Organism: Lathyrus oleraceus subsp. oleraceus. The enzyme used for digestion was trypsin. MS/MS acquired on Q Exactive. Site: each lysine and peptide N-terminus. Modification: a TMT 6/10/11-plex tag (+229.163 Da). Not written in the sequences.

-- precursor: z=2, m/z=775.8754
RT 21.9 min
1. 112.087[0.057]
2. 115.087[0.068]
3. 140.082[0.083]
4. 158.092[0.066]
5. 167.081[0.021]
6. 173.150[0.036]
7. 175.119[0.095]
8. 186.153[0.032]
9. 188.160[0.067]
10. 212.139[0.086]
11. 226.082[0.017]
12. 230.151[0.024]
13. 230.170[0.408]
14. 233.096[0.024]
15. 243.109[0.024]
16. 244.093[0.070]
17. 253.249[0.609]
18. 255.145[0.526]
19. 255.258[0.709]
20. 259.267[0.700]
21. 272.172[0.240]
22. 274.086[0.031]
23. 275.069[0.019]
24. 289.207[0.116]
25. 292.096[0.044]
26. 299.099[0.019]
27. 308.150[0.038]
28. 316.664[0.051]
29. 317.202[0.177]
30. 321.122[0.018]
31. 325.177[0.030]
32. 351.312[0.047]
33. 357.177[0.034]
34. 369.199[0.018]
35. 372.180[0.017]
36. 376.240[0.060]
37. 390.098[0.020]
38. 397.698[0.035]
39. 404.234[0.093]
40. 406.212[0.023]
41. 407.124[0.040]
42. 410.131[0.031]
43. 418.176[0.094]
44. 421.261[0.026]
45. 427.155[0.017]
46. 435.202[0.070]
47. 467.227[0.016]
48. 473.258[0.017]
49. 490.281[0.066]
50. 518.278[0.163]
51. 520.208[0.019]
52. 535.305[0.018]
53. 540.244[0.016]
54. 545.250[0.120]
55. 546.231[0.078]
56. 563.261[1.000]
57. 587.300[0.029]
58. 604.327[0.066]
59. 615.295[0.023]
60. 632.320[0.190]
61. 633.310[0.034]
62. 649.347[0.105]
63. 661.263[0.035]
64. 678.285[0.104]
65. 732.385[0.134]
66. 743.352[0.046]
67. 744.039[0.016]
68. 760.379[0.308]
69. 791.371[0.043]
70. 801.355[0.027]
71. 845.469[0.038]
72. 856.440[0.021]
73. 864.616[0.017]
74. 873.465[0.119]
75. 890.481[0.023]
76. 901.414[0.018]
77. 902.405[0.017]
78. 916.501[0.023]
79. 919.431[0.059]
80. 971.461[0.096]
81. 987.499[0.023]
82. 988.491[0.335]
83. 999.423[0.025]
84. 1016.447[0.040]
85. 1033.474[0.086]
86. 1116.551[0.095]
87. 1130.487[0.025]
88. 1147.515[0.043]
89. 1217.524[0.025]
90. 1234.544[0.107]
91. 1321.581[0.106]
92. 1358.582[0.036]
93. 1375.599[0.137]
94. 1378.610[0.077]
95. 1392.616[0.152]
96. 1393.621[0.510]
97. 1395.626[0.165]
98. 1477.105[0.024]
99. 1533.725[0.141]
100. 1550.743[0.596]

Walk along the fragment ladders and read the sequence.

The precursor has m/z 775.8754 and charge 2+, which gives a neutral mass of 1549.736 Da.

y series | from C-terminus | start H2O + H+ (19.018):
y1 175.119: +156.101 = R
y2 272.172: +97.053 = P
y3 435.202: +163.030 = M(+31.99)
y4 563.261: +128.059 = Q
y5 678.285: +115.024 = D
y6 791.371: +113.086 = L/I
y7 919.431: +128.060 = Q
y8 1033.474: +114.043 = N
y9 1147.515: +114.041 = N
y10 1234.544: +87.029 = S
Whole peptide (MH+) minus the last y ion: 316.20 = S with the terminal +229.16

Take a proton (1.007) as the start and read the b series from the N-terminus:
b1 317.202: +316.195 = S with the terminal +229.16
b2 404.234: +87.032 = S
b3 518.278: +114.044 = N
b4 632.320: +114.042 = N
b5 760.379: +128.059 = Q
b6 873.465: +113.086 = L/I
b7 988.491: +115.026 = D
b8 1116.551: +128.060 = Q
From the last b ion up to MH+ less water: 416.18 = a gap, left open

The peptide SSNNQLDQM(+31.99)PR is the match, with a theoretical mass of 1549.736 Da. Note that the steps do not separate L from I.

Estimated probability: 0.90
Explained peaks: 112.087 (immonium R-17), 158.092 (y1-17), 175.119 (y1), 230.170 (tag ion), 243.109 (internal-NQ), 244.093 (internal-DQ), 255.145 (y2-17), 272.172 (y2), 289.207 (a1), 292.096 (internal-QM(+31.99)), 317.202 (b1), 357.177 (internal-QLD), 376.240 (a2), 404.234 (b2), 407.124 (internal-DQM(+31.99)), 418.176 (y3-17), 435.202 (y3), 490.281 (a3), 518.278 (b3), 520.208 (internal-LDQM(+31.99)), 545.250 (y4-18), 546.231 (y4-17), 563.261 (y4), 604.327 (a4), 615.295 (b4-17), 632.320 (b4), 661.263 (y5-17), 678.285 (y5), 732.385 (a5), 743.352 (b5-17), 760.379 (b5), 791.371 (y6), 845.469 (a6), 856.440 (b6-17), 873.465 (b6), 901.414 (y7-18), 902.405 (y7-17), 919.431 (y7), 971.461 (b7-17), 988.491 (b7), 1016.447 (y8-17), 1033.474 (y8), 1116.551 (b8), 1130.487 (y9-17), 1147.515 (y9), 1217.524 (y10-17), 1234.544 (y10), 1550.743 (parent)